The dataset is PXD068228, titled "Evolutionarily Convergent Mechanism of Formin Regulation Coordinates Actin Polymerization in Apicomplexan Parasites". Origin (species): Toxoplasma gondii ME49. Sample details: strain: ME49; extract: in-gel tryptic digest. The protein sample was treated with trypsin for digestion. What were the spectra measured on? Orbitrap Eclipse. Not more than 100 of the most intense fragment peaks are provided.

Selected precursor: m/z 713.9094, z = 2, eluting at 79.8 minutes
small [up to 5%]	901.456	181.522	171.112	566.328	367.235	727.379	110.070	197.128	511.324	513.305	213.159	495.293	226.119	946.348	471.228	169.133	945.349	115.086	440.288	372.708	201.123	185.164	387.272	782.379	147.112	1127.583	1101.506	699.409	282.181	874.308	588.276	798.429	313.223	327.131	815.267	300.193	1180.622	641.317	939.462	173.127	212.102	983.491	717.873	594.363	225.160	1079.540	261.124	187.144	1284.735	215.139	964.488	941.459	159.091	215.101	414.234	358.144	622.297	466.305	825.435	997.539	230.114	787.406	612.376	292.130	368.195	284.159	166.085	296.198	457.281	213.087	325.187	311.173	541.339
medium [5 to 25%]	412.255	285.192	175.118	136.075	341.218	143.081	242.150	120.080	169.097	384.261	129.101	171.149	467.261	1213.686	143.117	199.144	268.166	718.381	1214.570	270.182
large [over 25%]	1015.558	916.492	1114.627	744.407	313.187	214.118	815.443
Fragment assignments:
175.12	y1 +R
387.27	y3 +LV
744.41	y6 +PME
815.44	y7 +A
916.49	y8 +T
1015.56	y9 +V
1114.63	y10 +V
1213.69	y11 +V
1284.74	y12 +A
143.08	b2 +AA
214.12	b3 +A
313.19	b4 +V
412.26	b5 +V
511.32	b6 +V
612.38	b7 +T
727.38	y6-NH3
594.36	b7-H2O
115.09	a2
285.19	a4
384.26	a5
143.12	int AV-CO
169.10	int AP
171.11	int AV
171.15	int VV-CO
173.13	int VT-CO
185.16	int LV-CO
199.14	int VV
201.12	int VT
213.16	int LV
242.15	int AAV
270.18	int AVV
282.18	int VVT-H2O
300.19	int VVT
341.22	int AAVV
358.14	int PME
471.23	int PMEL
Assignment: AAAVVVTAPMELVR - firm, 99%
Molecular formula: C63H111N17O18S | Calculated monoisotopic mass: 1425.8014 Da | Precursor error: +2.0 ppm | Share of listed intensity explained: 77% | Bond coverage: 9 of 13 | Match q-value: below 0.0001 | Observed mass: 1425.804 Da